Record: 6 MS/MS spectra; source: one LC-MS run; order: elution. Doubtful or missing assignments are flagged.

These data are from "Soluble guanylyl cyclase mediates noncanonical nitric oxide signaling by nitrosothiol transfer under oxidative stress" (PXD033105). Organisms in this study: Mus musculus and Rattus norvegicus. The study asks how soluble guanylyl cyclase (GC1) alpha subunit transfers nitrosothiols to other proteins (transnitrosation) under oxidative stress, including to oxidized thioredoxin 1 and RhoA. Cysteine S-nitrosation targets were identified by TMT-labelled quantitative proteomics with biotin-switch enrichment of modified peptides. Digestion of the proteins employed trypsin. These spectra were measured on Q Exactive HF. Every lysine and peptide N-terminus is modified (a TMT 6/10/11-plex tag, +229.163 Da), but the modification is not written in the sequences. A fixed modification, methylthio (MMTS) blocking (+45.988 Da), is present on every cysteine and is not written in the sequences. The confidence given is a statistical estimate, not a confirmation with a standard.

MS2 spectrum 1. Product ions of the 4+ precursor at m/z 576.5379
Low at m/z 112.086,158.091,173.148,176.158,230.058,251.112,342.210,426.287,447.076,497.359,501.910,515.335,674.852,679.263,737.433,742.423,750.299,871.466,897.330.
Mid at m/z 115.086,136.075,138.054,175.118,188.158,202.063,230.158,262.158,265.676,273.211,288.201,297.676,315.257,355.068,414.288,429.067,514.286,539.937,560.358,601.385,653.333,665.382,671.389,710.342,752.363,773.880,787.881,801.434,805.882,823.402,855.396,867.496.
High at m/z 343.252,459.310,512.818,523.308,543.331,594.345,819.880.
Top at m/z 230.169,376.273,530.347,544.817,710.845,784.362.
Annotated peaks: 376.273 = y1 +K, 523.308 = y2 +M[+15.9949], 262.158 = y2^2, 594.345 = y3 +A, 297.676 = y3^2, 665.382 = y4 +A, 343.252 = b1 +L, 414.288 = b2 +A, 543.331 = b3 +E, 671.389 = b4 +Q, 742.423 = b5 +A, 871.466 = b6 +E, 514.286 = b7^2 +R, 653.333 = b9^2 +YD, 710.845 = b10^2 +D, 784.362 = b11^2 +M[+15.9949], 819.880 = b12^2 +A, 855.396 = b13^2 +A, 459.310 = y2-CH4SO, 230.158 = y2-CH4SO^2, 530.347 = y3-CH4SO, 265.676 = y3-CH4SO^2, 601.385 = y4-CH4SO, 315.257 = a1, 515.335 = a3, 112.086 = imm. R-NH3, 136.075 = imm. Y, 230.169 = whole tag
Interpretation: LAEQAERYDDM[+15.9949]AAAM[+15.9949]K (99%)
Backbone bonds with an ion: 14 of 15
Stretches of unproven order: Y8-D9

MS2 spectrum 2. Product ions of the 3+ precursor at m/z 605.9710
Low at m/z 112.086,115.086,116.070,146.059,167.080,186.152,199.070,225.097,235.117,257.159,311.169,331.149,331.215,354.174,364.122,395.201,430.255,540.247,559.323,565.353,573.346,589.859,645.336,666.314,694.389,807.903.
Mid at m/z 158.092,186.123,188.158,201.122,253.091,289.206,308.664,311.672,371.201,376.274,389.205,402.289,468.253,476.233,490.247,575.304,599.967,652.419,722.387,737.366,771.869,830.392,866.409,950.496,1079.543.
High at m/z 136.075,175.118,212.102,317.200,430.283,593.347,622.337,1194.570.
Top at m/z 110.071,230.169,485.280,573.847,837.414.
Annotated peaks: 175.118 = y1 +R, 485.280 = y4 +PNV, 622.337 = y5 +H, 311.672 = y5^2, 737.366 = y6 +D, 866.409 = y7 +E, 490.247 = y8^2 +L, 317.200 = b1 +S, 430.283 = b2 +L, 593.347 = b3 +Y, 722.387 = b4 +E, 837.414 = b5 +D, 950.496 = b6 +L, 1079.543 = b7 +E, 1194.570 = b8 +D, 666.314 = b9^2 +H, 771.869 = b11^2 +PN, 158.092 = y1-NH3, 257.159 = y2-NH3, 371.201 = y3-NH3, 468.253 = y4-NH3, 289.206 = a1, 402.289 = a2, 565.353 = a3, 694.389 = a4, 599.967 = prec-H2O^3, 212.102 = int PN, 225.097 = int DH-CO, 235.117 = int HP, 253.091 = int DH, 311.169 = int PNV, 110.071 = imm. H, 112.086 = imm. R-NH3, 136.075 = imm. Y, 230.169 = whole tag
Interpretation: SLYEDLEDHPNVR (99%)
Backbone bonds with an ion: 11 of 12
Protein match: von Hippel-Lindau disease tumor suppressor (Vhl, Q64259)
Stretches of unproven order: P10-N11

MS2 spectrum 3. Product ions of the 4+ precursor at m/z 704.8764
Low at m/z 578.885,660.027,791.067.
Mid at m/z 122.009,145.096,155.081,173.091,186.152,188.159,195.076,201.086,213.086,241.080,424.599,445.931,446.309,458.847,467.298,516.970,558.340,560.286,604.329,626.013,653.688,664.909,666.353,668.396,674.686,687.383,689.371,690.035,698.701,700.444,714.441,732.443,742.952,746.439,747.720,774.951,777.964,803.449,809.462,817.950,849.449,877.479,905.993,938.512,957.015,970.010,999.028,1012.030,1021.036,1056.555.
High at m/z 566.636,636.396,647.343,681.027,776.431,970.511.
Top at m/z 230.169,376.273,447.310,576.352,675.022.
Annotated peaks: 376.273 = y1 +K, 447.310 = y2 +A, 576.352 = y3 +E, 776.431 = y5 +AE, 877.479 = y6 +T, 668.396 = b5^2, 445.931 = b5^3, 746.439 = b7^2 +GV, 774.951 = b8^2 +G, 516.970 = b8^3, 849.449 = b9^2 +C, 566.636 = b9^3, 905.993 = b10^2 +L, 604.329 = b10^3, 970.511 = b11^2 +E, 647.343 = b11^3, 1021.036 = b12^2 +T, 681.027 = b12^3, 1056.555 = b13^2 +A, 747.720 = b14^3 +E, 558.340 = y3-H2O, 687.383 = y4-H2O, 1012.030 = b12-H2O^2, 145.096 = int TA-CO, 155.081 = int TA-H2O, 173.091 = int TA, 201.086 = int AE, 230.169 = whole tag
Interpretation: KKM[+15.9949]EDGVGCLETAEEAK (99%)
Backbone bonds with an ion: 11 of 16
Stretches of unproven order: K1-D5, G6-V7

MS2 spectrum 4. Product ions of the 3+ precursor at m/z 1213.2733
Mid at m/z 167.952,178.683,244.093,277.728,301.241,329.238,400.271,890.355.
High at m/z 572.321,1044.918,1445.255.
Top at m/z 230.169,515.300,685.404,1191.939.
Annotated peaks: 329.238 = b1 +V, 400.271 = b2 +A, 515.300 = b3 +D, 572.321 = b4 +G, 685.404 = b5 +L, 301.241 = a1, 1191.939 = prec-CH4SO^3, 244.093 = int ADG, 230.169 = whole tag
Interpretation: VADGLPLAASM[+15.9949]QEDEQSGRDLQQYQSQAK (60%)

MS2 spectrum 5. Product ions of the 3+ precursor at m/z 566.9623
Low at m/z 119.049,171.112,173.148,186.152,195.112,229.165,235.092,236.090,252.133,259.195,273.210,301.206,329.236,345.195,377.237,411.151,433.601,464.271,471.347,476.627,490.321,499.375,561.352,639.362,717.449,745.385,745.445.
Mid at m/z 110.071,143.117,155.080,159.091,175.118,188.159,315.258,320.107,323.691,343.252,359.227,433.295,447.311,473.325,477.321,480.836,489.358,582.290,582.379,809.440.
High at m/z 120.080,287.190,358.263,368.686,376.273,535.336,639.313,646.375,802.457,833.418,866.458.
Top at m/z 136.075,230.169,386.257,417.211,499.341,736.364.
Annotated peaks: 376.273 = y1 +K, 433.295 = y2 +G, 582.290 = y3 +C, 639.313 = y4 +G, 736.364 = y5 +P, 368.686 = y5^2, 833.418 = y6 +P, 417.211 = y6^2, 287.190 = b1 +G, 386.257 = b2 +V, 499.341 = b3 +L, 646.375 = b4 +M[+15.9949], 809.440 = b5 +Y, 866.458 = b6 +G, 582.379 = b4-CH4SO, 745.445 = b5-CH4SO, 802.457 = b6-CH4SO, 259.195 = a1, 358.263 = a2, 471.347 = a3, 155.080 = int GP, 195.112 = int PP, 252.133 = int GPP, 136.075 = imm. Y, 230.169 = whole tag
Interpretation: GVLM[+15.9949]YGPPGCGK (99%)
Backbone bonds with an ion: 11 of 11
Protein match: 26S proteasome regulatory subunit 6B (Psmc4, P54775)
Stretches of unproven order: none

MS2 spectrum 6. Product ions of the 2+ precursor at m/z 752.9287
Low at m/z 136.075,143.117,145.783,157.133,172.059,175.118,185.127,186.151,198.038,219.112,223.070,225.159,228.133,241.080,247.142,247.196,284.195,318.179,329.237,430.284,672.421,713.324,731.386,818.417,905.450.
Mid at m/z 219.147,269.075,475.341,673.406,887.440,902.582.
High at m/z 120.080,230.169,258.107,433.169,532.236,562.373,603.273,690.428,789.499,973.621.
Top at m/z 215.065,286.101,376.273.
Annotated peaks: none
Interpretation: not identified